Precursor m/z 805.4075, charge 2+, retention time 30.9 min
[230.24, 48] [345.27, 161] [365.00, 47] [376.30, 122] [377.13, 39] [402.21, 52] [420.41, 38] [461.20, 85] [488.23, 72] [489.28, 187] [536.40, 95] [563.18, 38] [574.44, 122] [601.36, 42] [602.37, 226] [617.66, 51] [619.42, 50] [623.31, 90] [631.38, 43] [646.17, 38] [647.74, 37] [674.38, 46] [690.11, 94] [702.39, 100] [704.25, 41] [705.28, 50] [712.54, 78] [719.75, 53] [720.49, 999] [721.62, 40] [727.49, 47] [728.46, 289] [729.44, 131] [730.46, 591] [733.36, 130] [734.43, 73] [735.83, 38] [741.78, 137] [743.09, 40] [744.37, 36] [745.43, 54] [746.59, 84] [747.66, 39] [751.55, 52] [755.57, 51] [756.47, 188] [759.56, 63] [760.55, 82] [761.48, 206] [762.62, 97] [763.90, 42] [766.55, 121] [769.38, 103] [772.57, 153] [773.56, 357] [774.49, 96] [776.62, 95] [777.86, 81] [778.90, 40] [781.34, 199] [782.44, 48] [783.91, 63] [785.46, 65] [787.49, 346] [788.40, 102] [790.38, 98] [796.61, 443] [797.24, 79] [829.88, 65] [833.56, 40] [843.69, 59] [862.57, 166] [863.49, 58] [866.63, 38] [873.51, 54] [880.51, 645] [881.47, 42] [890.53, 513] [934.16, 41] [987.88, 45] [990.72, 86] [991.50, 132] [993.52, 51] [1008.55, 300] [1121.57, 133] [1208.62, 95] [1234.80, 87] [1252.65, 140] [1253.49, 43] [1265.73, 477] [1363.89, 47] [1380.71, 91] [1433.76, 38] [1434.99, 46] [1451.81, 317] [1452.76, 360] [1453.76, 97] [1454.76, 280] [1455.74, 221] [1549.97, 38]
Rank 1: (tmt)-DGSLQC(cam)PSC(cam)K(tmt)
Confidence: firm
Close rivals: n/a
Mods: a TMT 6/10/11-plex tag on the N-terminus, carbamidomethylation on C6, carbamidomethylation on C9 and a TMT 6/10/11-plex tag on K10
Chemical formula: C60[13C]8H114N16[15N]2O22S2
Intensity explained: 46%
Source protein: Probable E3 ubiquitin-protein ligase DTX2 (DTX2, Q86UW9)
Residues: 464-473
Taxon: Homo sapiens
Neutral mass: 1608.800 Da
Residues whose order the peaks leave open: none
Ion assignments:
345.27 b1
376.30 y1
377.13 y1+i
402.21 b2
461.20 a3
489.28 b3
536.40 y2
574.44 a4
602.37 b4
623.31 y3
702.39 y4-H2O or a5
712.54 b5-H2O
720.49 y4
721.62 y4+i
730.46 b5
796.61 precursor-H2O(2+)
862.57 y5-H2O or a6
873.51 b6-NH3
880.51 y5
881.47 y5+i
890.53 b6
991.50 y6-NH3
1008.55 y6
1121.57 y7
1208.62 y8
1265.73 y9

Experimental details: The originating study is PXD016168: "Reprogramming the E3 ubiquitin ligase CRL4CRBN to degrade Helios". The analysed material came from Homo sapiens. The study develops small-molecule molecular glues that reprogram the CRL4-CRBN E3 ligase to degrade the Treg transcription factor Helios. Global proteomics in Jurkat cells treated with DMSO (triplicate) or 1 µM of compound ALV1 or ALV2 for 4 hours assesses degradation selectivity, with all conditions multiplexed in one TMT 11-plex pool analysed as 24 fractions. Sample conditions: run type: fraction series; strain: Jurkat; material: cells; health: T-cell acute lymphoblastic leukemia cell line; time: 4 hours; tmt channels: vehicle (DMSO) x3, ALV1 1 µM, ALV2 1 µM; fraction: 21. For digestion, trypsin was used. Instrument = Orbitrap Fusion Lumos; fragmentation = CID. Low-resolution MS/MS; allow 0.5 m/z on fragment masses.